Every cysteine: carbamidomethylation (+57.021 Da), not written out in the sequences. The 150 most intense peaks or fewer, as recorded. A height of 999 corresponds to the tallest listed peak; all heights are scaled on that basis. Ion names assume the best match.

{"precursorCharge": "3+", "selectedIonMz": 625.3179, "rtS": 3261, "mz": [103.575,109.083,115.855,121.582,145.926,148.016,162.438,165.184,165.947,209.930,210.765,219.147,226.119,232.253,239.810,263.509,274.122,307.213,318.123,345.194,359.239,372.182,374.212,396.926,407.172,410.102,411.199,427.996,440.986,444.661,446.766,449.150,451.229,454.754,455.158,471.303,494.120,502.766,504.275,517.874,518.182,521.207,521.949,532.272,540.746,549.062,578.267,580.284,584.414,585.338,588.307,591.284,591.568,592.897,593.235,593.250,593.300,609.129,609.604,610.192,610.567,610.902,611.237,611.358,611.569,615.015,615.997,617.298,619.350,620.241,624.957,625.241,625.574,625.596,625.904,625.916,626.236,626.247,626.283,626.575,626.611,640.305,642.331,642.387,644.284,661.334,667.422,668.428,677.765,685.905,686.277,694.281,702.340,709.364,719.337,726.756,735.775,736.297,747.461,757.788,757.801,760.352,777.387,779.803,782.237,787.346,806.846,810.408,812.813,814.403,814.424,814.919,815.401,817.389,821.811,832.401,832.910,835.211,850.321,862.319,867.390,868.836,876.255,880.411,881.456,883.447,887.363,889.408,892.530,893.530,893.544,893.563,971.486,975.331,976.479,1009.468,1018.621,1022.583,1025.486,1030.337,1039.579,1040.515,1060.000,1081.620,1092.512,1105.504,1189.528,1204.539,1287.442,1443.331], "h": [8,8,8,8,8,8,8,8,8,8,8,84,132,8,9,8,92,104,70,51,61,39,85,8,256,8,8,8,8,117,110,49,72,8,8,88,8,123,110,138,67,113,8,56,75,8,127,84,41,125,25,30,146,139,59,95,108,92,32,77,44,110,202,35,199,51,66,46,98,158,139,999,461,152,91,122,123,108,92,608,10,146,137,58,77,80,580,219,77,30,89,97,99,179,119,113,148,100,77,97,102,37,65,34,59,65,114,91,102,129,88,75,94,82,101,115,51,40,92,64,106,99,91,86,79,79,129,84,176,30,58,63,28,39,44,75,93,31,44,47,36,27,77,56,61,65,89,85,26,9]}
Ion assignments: 471.303 -> y4; 667.422 -> y6; 892.530 -> y8; 446.766 -> y8²⁺; 1039.579 -> y9; 642.331 -> y11²⁺; 814.424 -> y14²⁺; 407.172 -> b3; 591.284 -> b5; 1022.583 -> y9-NH3; 1189.528 -> b10-H2O; 219.147 -> a2; 668.428 -> y6 iso1; 814.919 -> y14²⁺ iso1; 893.530 -> y8 iso1
Peptide matches:
1. FVCLADEFPQPVRPAK (60%)

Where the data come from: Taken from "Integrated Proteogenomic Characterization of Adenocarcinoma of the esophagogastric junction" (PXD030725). Species: Homo sapiens. Sample conditions: material: esophagogastric junction tissue. The digesting enzyme was trypsin. Source instrument: autoflex.